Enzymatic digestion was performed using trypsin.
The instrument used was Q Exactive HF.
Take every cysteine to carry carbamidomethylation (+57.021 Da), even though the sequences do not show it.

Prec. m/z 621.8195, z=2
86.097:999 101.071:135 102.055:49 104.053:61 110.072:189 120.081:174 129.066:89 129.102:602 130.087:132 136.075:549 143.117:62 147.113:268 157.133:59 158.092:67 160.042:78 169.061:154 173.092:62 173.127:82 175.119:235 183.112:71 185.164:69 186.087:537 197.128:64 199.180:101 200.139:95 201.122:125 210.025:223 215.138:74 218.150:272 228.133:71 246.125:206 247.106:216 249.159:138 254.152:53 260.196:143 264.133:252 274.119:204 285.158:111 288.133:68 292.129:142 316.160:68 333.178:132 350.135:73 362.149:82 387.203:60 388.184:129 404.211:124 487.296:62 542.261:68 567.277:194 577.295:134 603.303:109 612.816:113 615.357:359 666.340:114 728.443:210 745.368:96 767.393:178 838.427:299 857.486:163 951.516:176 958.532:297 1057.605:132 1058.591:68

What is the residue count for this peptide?
Residue count: 11.

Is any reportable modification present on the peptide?
No.

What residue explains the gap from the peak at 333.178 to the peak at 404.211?
The gap is 71.033, which matches alanine (A), residue mass 71.037.

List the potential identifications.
{"QYIATVYADAK": "99%"}

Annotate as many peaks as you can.
86.10 immonium L/I, 101.07 a(1)+, 129.10 y(1)-H2O+, 130.09 y(1)-NH3+, 136.08 immonium Y, 147.11 y(1)+, 173.09 AT internal, 200.14 y(2)-H2O+, 201.12 y(2)-NH3+, 218.15 y(2)+, 264.13 a(2)+, 274.12 b(2)-H2O+, 292.13 b(2)+, 333.18 y(3)+, 350.14 YAD internal, 387.20 b(3)-H2O+, 388.18 b(3)-NH3+, 404.21 y(4)+, 567.28 y(5)+, 577.30 b(5)+, 612.82 precursor-H2O++, 666.34 y(6)+, 767.39 y(7)+, 838.43 y(8)+, 951.52 y(9)+

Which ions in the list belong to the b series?
b2 and b5.

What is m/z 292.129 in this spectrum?
That's b(2)+ at m/z 292.129, in other words the first 2 residues (QY), charge 1+.